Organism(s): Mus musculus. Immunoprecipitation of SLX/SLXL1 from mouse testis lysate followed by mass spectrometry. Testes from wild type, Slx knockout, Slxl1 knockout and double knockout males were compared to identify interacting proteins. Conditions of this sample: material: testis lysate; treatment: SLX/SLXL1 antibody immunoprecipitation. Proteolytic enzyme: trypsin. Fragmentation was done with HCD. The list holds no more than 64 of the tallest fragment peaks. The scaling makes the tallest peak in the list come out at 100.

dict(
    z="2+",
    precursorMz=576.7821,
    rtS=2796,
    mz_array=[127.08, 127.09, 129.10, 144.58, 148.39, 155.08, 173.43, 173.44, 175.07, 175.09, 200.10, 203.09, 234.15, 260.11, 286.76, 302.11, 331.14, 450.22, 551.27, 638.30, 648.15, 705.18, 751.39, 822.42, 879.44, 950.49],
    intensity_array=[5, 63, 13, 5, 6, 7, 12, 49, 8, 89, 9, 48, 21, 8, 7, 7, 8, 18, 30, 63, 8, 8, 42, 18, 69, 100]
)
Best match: AMAGALSTSESK, confident, 99%
Precursor error: +0.4 ppm | Intensity explained: 74% | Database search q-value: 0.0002 | Source protein: WD repeat-containing protein WRAP73 (Wrap73, Q9JM98) | Position in protein: 296-307 | Stretches of unproven order: A1-M2, S9-E10, S11-K12
Identified fragments:
y1-H2O 129.10
a2 175.09
int. AGA 200.10
b2 203.09
y2 234.15
int. MAG 260.11
b4 331.14
y4 450.22
y5 551.27
y6 638.30
y7 751.39
y8 822.42
y9 879.44
y10 950.49